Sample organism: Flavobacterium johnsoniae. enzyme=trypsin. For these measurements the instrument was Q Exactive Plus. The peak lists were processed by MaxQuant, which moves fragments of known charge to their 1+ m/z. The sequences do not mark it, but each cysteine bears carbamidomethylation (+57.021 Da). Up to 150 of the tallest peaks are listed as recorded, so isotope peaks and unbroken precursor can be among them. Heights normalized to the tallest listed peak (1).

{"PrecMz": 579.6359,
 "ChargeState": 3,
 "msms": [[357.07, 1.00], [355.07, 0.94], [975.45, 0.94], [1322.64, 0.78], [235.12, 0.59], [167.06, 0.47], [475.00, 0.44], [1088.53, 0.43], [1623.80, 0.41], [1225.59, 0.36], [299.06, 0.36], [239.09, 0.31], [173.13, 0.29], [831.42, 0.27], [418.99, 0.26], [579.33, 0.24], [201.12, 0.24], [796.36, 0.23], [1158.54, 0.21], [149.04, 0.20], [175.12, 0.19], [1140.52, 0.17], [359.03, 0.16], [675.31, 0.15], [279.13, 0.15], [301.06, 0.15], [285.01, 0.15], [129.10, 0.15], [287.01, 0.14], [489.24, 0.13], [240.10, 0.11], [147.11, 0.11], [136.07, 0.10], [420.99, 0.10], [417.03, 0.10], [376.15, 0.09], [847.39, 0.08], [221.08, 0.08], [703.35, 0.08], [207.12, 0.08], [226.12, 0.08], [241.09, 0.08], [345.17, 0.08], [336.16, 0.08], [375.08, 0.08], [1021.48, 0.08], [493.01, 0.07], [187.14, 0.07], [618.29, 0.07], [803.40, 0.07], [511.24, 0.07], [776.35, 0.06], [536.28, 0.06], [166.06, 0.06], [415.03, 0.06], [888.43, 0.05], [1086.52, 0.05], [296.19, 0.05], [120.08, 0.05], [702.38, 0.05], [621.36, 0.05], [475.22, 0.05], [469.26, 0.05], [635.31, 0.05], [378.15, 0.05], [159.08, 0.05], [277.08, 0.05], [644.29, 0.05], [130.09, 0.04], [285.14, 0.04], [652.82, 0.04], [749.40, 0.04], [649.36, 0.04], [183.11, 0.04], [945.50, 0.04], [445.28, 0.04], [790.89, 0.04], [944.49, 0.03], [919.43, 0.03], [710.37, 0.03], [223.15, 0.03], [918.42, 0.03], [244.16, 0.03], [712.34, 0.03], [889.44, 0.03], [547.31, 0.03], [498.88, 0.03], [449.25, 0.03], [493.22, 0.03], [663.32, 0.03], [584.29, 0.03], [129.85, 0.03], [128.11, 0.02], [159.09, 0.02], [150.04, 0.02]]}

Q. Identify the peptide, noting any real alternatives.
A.
#1 ISLTPHIGAATGEAQDR 99%

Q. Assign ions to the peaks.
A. [(175.12, "y1"), (489.24, "y4"), (618.29, "y5"), (675.31, "y6"), (776.35, "y7"), (847.39, "y8"), (918.42, "y9"), (975.45, "y10"), (1088.53, "y11"), (1225.59, "y12"), (1322.64, "y13"), (712.34, "y14^2"), (1623.80, "y16"), (201.12, "b2"), (652.82, "y13-H2O^2"), (703.35, "y14-H2O^2"), (803.40, "y16-H2O^2"), (183.11, "b2-H2O"), (296.19, "b3-H2O"), (173.13, "a2"), (336.16, "internal-TPH"), (449.25, "internal-LTPH")]

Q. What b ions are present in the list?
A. b2.

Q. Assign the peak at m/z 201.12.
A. The ion at m/z 201.12 is b2, corresponding to the first 2 residues (IS), charge 1+.

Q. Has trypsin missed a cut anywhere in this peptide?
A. Missed cleavages: none.

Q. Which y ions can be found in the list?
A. y1, y4, y5, y6, y7, y8, y9, y10, y11, y12, y13, y14 and y16.